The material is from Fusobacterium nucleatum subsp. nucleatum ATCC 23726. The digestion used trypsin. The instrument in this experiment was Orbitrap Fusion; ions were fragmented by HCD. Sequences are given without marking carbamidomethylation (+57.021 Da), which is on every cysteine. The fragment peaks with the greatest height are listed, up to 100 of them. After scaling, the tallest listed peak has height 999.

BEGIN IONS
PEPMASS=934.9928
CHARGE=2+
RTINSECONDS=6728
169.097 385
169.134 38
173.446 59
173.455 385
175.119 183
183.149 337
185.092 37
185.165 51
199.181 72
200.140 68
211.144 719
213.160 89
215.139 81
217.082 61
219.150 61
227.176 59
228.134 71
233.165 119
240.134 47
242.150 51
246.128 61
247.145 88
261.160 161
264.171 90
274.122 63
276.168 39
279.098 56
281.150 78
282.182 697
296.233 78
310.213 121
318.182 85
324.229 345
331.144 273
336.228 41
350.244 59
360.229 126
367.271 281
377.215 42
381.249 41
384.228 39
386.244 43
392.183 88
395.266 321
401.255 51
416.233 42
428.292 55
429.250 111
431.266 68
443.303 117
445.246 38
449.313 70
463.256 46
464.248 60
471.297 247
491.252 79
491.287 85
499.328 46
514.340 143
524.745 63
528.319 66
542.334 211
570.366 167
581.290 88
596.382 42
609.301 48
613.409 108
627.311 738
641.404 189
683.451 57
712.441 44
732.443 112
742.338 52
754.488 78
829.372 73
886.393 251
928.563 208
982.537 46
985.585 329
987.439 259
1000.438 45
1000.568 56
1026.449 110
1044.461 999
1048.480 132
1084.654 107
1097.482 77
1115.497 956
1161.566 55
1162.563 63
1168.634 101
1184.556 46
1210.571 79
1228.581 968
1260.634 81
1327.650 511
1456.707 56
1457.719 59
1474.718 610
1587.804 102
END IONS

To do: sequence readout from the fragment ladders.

The precursor's neutral mass is 1867.971 Da, given m/z 934.9928 and charge 2+.

y series, read from the C-terminus, beginning at water plus a proton (19.018):
y1 175.119: +156.101 = R
y2 276.168: +101.049 = T
y3 377.215: +101.047 = T
y4 464.248: +87.033 = S
y5 627.311: +163.063 = Y
y6 742.338: +115.027 = D
y7 829.372: +87.034 = S
y8 886.393: +57.021 = G
y9 987.439: +101.046 = T
y10 1044.461: +57.022 = G
y11 1115.497: +71.036 = A
y12 1228.581: +113.084 = L/I
y13 1327.650: +99.069 = V
y14 1474.718: +147.068 = F
y15 1587.804: +113.086 = L/I
Step from the final y ion to the whole peptide (MH+): 281.17 = an unread stretch

From the N-terminus, the b series, with one proton (1.007) as its origin:
b2 169.097: +168.090 = tentatively A + P, order unknown
b3 282.182: +113.085 = L/I
b4 395.266: +113.084 = L/I
b5 542.334: +147.068 = F
b6 641.404: +99.070 = V
b7 754.488: +113.084 = L/I

Combined: <168.090>LLFVLAGTGSDYSTTR. These steps give only the mass of each gap. Mass does not tell L from I, so L stands for either.

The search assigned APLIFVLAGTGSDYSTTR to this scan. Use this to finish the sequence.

Gap 168.090 -> AP (168.090)
Peptide mass: 1867.968 Da (calculated).

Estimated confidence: 99%
Assigned peaks: 175.119 (y_1); 276.168 (y_2); 377.215 (y_3); 464.248 (y_4); 627.311 (y_5); 742.338 (y_6); 829.372 (y_7); 886.393 (y_8); 987.439 (y_9); 1044.461 (y_10); 1115.497 (y_11); 1228.581 (y_12); 1327.650 (y_13); 1474.718 (y_14); 1587.804 (y_15); 169.097 (b_2); 282.182 (b_3); 395.266 (b_4); 542.334 (b_5); 641.404 (b_6); 754.488 (b_7); 609.301 (y_5-H2O); 1026.449 (y_10-H2O); 1097.482 (y_11-H2O); 1210.571 (y_12-H2O); 1456.707 (y_14-H2O); 264.171 (b_3-H2O); 367.271 (a_4); 514.340 (a_5); 613.409 (a_6); 183.149 (internal PL-CO); 185.165 (internal VL-CO); 199.181 (internal LI-CO); 211.144 (internal PL); 213.160 (internal VL); 219.150 (internal FV-CO); 227.176 (internal LI); 233.165 (internal IF-CO); 242.150 (internal LAG); 247.145 (internal FV); 261.160 (internal IF); 279.098 (internal DY); 324.229 (internal PLI); 360.229 (internal IFV); 431.266 (internal FVLA); 471.297 (internal PLIF); 570.366 (internal PLIFV); 683.451 (internal PLIFVL); 1457.719 (y_14-H2O 13C)